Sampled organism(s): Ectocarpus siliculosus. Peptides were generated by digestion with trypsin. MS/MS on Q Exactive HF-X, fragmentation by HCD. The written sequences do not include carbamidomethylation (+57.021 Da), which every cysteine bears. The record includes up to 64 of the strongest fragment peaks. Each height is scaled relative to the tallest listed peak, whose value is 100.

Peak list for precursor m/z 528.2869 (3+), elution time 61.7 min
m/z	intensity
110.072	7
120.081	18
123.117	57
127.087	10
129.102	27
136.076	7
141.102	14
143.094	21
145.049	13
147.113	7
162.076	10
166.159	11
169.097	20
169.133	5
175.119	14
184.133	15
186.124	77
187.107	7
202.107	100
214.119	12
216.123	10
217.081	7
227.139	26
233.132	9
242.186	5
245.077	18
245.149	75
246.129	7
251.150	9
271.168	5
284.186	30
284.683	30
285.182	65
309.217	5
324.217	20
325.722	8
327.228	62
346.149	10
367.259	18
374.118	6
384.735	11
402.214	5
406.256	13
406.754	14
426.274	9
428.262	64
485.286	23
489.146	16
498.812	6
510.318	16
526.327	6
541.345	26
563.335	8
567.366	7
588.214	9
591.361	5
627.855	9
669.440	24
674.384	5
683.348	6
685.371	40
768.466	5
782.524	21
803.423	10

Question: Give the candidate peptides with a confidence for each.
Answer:
1. NVDEEDVLKIPGVR [99%]

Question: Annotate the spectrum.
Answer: [(175.119, "y1+"), (186.124, "a2+"), (214.119, "b2+"), (374.118, "DEE internal"), (428.262, "y4+"), (489.146, "DEED internal"), (498.812, "y9++"), (541.345, "y5+"), (563.335, "y10++"), (627.855, "y11++"), (669.440, "y6+"), (685.371, "y12++"), (782.524, "y7+")]